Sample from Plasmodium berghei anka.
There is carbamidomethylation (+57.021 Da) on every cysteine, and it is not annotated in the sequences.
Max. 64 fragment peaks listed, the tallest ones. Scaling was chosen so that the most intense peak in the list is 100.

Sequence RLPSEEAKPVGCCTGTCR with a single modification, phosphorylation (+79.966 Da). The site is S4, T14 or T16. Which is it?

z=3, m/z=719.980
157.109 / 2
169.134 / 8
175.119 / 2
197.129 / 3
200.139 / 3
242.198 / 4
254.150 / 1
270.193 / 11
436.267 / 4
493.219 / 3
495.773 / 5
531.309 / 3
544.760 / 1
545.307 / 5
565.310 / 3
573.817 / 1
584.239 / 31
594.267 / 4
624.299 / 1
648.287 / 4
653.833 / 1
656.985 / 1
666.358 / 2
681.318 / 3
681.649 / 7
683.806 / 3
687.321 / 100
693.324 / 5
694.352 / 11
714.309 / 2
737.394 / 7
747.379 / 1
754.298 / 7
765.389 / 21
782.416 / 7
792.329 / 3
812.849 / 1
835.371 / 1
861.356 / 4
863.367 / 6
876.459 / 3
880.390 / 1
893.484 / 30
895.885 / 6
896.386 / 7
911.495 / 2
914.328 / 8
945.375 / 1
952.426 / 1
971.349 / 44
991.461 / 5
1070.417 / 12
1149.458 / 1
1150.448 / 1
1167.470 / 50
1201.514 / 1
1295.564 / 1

So it is S4: RLPS[Phospho]EEAKPVGCCTGTCR. Supporting ion data: y10^2+ at 584.239, y8 at 971.349 and y10 at 1167.470. Fit: S4, not T14. Fits S4, not T16: y10^2+ at 584.239, y8 at 971.349 and y10 at 1167.470.

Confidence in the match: very high
Ion assignments:
y1-H2O 157.109
int PV-CO 169.134
y1 175.119
int PV 197.129
int AK 200.139
a2 242.198
int PVG 254.150
b2 270.193
b4-H3PO4 436.267
y4 493.219
b9-H3PO4^2+ 495.773
b9^2+ 544.760
b10-H3PO4^2+ 545.307
b5-H3PO4 565.310
b11-H3PO4^2+ 573.817
y10^2+ 584.239
y5 594.267
y11^2+ 648.287
b12-H3PO4^2+ 653.833
y12^2+ 683.806
parent-H3PO4^3+ 687.321
b6-H3PO4 694.352
parent-NH3^3+ 714.309
y6 754.298
b7-H3PO4 765.389
b6 792.329
y14^2+ 812.849
a7 835.371
b7 863.367
b8-H3PO4 893.484
y16-H3PO4^2+ 895.885
y16-H3PO4^2+ isotope 896.386
y7 914.328
y17-H3PO4^2+ 952.426
y8 971.349
b8 991.461
y9 1070.417
y10-H2O 1149.458
y10-NH3 1150.448
y10 1167.470
y11 1295.564